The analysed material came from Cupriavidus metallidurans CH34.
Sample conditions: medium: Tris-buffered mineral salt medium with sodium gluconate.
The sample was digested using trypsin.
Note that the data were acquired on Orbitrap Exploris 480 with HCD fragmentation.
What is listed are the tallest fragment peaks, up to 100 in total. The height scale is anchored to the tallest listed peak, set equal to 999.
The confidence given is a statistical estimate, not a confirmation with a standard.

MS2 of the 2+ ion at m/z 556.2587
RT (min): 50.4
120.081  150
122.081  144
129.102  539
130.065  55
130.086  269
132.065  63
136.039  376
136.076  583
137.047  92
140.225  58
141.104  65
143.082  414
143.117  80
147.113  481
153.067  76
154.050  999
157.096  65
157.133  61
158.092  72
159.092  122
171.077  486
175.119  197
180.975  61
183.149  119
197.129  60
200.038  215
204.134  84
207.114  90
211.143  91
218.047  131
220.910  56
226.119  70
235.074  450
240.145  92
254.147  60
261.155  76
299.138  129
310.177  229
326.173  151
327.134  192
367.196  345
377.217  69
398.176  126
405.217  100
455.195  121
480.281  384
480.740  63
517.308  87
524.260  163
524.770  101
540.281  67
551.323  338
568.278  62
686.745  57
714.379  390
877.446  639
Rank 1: SM(+15.99)YYALGYK (high)
Modified residues: oxidation on M2
Molecular formula: C52H74N10O15S
Theoretical neutral mass: 1110.5056 Da
Matched intensity: 49%
Bond coverage: 7 of 8
Species: Cupriavidus metallidurans
Precursor neutral mass: 1110.503 Da
Order not fixed by the main ion series: S1-M2
Identified fragments: {"y(1)-H2O": 129.102, "y(1)-NH3": 130.086, "imm. Y": 136.076, "y(1)": 147.113, "b(2)-CH4SO": 171.077, "b(2)": 235.074, "y(2)": 310.177, "y(3)": 367.196, "y(4)": 480.281, "prec-CH4SO++": 524.260, "y(5)": 551.323, "y(6)": 714.379, "y(7)": 877.446}